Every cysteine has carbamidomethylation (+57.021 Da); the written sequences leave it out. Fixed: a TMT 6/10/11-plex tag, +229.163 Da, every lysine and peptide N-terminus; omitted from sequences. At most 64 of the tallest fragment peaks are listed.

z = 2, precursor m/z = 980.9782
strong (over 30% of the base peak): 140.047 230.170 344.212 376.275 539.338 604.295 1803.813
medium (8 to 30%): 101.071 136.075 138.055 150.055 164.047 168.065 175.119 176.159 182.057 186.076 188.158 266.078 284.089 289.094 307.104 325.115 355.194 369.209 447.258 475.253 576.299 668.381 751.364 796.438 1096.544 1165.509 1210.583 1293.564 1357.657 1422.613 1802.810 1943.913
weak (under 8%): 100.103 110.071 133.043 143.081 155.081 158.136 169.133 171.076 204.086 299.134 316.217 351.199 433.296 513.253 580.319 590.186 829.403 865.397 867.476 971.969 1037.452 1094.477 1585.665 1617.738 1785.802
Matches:
1) NMEFNDGGAQEYK - 0.99
Modified residues: only the fixed ones; Chemical formula: C79[13C]8H131N19[15N]2O28S; Calculated monoisotopic mass: 1959.9402 Da; Bonds covered: 11 of 12; Protein match: Amine oxidase (NEMVEDRAFT_v1g136792, A7SXJ4); Residues whose order the peaks leave open: D6-G7
Ions assigned: y1 at 376.275 | y2 at 539.338 | y3 at 668.381 | y4 at 796.438 | y5 at 867.476 | y8 at 1096.544 | y9 at 1210.583 | y10 at 1357.657 | y12 at 1617.738 | b1 at 344.212 | b2 at 475.253 | b3 at 604.295 | b4 at 751.364 | b7 at 1037.452 | b8 at 1094.477 | b9 at 1165.509 | b10 at 1293.564 | b11 at 1422.613 | b12 at 1585.665 | a1 at 316.217 | a2 at 447.258 | a3 at 576.299 | parent-H2O 2+ at 971.969 | immonium Q at 101.071 | immonium Y at 136.075 | whole tag at 230.170

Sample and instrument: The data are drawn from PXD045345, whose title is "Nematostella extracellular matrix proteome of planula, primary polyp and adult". Organism(s): Nematostella vectensis. The sample: material: decellularized mesoglea (extracellular matrix). Digestion enzyme: trypsin. The instrument in this experiment was Q Exactive.